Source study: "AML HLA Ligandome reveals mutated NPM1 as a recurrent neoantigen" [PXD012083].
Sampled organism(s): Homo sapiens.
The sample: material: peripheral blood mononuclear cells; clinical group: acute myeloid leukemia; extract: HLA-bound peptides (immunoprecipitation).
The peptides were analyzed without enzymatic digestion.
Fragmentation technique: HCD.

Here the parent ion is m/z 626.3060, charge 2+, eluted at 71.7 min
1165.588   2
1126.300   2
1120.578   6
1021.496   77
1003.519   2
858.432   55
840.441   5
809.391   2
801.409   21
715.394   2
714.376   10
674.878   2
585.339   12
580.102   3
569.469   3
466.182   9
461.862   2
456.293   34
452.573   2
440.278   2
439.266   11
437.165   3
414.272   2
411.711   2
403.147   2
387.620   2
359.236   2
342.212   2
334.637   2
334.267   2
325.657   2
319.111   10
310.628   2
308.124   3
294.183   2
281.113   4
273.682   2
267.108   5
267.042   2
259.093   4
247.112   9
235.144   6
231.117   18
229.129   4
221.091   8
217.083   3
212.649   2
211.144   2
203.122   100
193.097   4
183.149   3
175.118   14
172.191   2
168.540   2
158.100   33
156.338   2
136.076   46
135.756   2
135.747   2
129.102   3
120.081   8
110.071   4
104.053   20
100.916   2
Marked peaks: y1+ at 175.12, y3+ at 359.24, y4+ at 456.29, y5+ at 585.34, y6+ at 714.38, y7+ at 801.41, y8+ at 858.43, y9+ at 1021.50, y10+ at 1120.58, b2+ at 231.12, y2-NH3+ at 229.13, y3-NH3+ at 342.21, y4-NH3+ at 439.27, a2+ at 203.12, internal PL-CO at 183.15, internal YG-CO at 193.10, internal PL at 211.14, internal SE at 217.08, internal YG at 221.09, internal EE at 259.09, internal YGS at 308.12, internal GSEE at 403.15, internal YGSE at 437.17, immonium M at 104.05, immonium Y at 136.08
Match: MVYGSEEPLAR (firm, 99%)
Calculated monoisotopic mass: 1250.5965 Da
Error: +0.7 ppm
Bonds covered: 9 of 10
Taxon: Homo sapiens
Precursor neutral mass: 1250.597 Da
Stretches of unproven order: L9-A10